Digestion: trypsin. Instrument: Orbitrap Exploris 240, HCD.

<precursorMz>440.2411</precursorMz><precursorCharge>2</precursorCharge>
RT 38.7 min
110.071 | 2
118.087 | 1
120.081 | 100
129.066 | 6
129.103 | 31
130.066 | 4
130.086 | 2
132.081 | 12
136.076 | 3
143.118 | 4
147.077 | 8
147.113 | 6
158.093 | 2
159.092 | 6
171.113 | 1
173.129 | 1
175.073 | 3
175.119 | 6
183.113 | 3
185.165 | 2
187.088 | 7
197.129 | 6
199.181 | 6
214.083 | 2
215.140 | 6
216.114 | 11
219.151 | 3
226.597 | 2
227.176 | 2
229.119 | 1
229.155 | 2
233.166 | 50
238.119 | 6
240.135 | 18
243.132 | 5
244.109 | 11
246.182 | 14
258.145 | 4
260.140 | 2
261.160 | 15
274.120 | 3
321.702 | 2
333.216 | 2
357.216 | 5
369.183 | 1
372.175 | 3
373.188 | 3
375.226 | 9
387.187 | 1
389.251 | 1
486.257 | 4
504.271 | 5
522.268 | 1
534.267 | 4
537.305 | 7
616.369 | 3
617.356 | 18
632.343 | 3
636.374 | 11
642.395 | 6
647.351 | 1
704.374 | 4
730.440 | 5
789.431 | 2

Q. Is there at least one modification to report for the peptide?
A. None.

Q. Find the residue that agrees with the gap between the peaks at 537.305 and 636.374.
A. Gap: 99.069 | Match: valine (V) | Residue mass: 99.068

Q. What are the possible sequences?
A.
1) GWVGFSVK (probable, 95%)

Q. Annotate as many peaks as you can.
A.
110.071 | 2 none
118.087 | 1 none
120.081 | 100 imm. F
129.066 | 6 none
129.103 | 31 y1-H2O
130.066 | 4 none
130.086 | 2 y1-NH3
132.081 | 12 none
136.076 | 3 none
143.118 | 4 none
147.077 | 8 none
147.113 | 6 y1
158.093 | 2 none
159.092 | 6 imm. W
171.113 | 1 none
173.129 | 1 none
175.073 | 3 none
175.119 | 6 none
183.113 | 3 none
185.165 | 2 none
187.088 | 7 none
197.129 | 6 none
199.181 | 6 none
214.083 | 2 none
215.140 | 6 none
216.114 | 11 a2
219.151 | 3 none
226.597 | 2 none
227.176 | 2 none
229.119 | 1 none
229.155 | 2 y2-NH3
233.166 | 50 none
238.119 | 6 none
240.135 | 18 none
243.132 | 5 none
244.109 | 11 b2
246.182 | 14 y2
258.145 | 4 none
260.140 | 2 none
261.160 | 15 none
274.120 | 3 none
321.702 | 2 none
333.216 | 2 y3
357.216 | 5 none
369.183 | 1 none
372.175 | 3 none
373.188 | 3 none
375.226 | 9 none
387.187 | 1 none
389.251 | 1 none
486.257 | 4 none
504.271 | 5 none
522.268 | 1 none
534.267 | 4 none
537.305 | 7 y5
616.369 | 3 none
617.356 | 18 none
632.343 | 3 none
636.374 | 11 y6
642.395 | 6 none
647.351 | 1 none
704.374 | 4 none
730.440 | 5 none
789.431 | 2 none

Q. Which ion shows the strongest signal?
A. What appears at m/z 120.081 is imm. F, namely the immonium ion of phenylalanine.